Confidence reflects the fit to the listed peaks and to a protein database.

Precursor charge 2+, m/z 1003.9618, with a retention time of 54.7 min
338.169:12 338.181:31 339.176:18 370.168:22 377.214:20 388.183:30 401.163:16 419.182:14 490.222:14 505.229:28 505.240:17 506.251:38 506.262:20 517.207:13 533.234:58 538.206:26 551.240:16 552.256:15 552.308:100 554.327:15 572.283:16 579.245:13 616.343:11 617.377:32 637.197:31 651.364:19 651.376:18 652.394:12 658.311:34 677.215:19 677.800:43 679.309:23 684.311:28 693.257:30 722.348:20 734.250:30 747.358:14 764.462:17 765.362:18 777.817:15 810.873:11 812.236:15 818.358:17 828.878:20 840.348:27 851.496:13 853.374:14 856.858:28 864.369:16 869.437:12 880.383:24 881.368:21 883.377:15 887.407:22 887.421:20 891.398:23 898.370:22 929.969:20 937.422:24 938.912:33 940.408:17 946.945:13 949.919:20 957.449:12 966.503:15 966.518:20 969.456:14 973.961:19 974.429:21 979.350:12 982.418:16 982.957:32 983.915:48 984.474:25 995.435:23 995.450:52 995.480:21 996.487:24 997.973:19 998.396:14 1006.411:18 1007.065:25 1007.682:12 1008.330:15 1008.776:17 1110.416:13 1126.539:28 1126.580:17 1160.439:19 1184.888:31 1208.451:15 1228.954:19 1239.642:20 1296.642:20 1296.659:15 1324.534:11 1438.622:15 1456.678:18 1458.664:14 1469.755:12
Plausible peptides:
  ESK[Carbamyl]YC[Carbamidomethyl]GLC[Carbamidomethyl]DSIVTIYR, 80%
  [Carbamyl]-ESKYC[Carbamidomethyl]GLC[Carbamidomethyl]DSIVTIYR, 5%
Same sequence; the site is what is uncertain.
Precursor neutral mass: 2005.909 Da
Explained peaks under the best match: 338.181 [y2], 370.168 [b3-H2O], 388.183 [b3], 533.234 [b4-H2O], 551.240 [b4], 552.308 [y4], 651.376 [y5], 693.257 [b5-H2O], 764.462 [y6], 851.496 [y7], 864.369 [b7-NH3], 881.368 [b7], 887.421 [y14-NH3++], 966.518 [y8], 995.450 [precursor-NH3++], 1126.539 [y9], 1239.642 [y10], 1296.659 [y11], 1456.678 [y12]

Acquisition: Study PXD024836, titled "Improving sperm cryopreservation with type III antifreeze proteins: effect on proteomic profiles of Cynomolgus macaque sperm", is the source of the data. Conditions of this sample: organism: Macaca fascicularis; material: sperm. Digested with trypsin. The spectra were recorded on timsTOF Pro.